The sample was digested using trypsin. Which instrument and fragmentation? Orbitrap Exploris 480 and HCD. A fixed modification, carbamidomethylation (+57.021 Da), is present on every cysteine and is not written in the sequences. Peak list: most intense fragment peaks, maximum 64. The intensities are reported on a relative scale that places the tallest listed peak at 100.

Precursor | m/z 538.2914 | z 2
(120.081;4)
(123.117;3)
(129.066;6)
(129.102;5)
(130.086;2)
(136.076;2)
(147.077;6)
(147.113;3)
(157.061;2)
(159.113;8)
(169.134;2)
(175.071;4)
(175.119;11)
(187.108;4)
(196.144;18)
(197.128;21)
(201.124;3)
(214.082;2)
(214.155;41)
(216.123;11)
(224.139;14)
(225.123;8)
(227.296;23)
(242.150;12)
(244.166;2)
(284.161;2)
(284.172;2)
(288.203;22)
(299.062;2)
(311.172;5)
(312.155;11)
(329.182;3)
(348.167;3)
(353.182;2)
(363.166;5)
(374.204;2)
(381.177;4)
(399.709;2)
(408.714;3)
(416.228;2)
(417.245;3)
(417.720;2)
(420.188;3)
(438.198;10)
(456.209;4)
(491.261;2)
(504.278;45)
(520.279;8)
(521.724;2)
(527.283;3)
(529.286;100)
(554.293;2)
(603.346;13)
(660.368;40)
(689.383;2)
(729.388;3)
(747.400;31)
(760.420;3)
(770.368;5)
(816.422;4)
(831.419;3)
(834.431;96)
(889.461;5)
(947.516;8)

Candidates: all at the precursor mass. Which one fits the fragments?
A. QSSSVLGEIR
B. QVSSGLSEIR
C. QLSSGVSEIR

Selected: C, QLSSGVSEIR. b and y ion matches: 4 for A, 5 for B and 13 for C.

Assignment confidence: 99%
Explained peaks: internal SS-CO = 147.08, internal SS-H2O = 157.06, internal VS-CO = 159.11, internal SS = 175.07, y1 = 175.12, internal VS = 187.11, internal LS = 201.12, a2 = 214.16, b2-H2O = 224.14, b2-NH3 = 225.12, b2 = 242.15, y2 = 288.20, b3-H2O = 311.17, b3-NH3 = 312.16, b3 = 329.18, y7 2+ = 374.20, y8-H2O 2+ = 408.71, y3 = 417.25, y8 2+ = 417.72, b5-NH3 = 456.21, y4 = 504.28, prec-H2O 2+ = 529.29, b6-H2O = 554.29, y5 = 603.35, y6 = 660.37, y7-H2O = 729.39, y7 = 747.40, b8-H2O = 770.37, y8-H2O = 816.42, y8 = 834.43, y9 = 947.52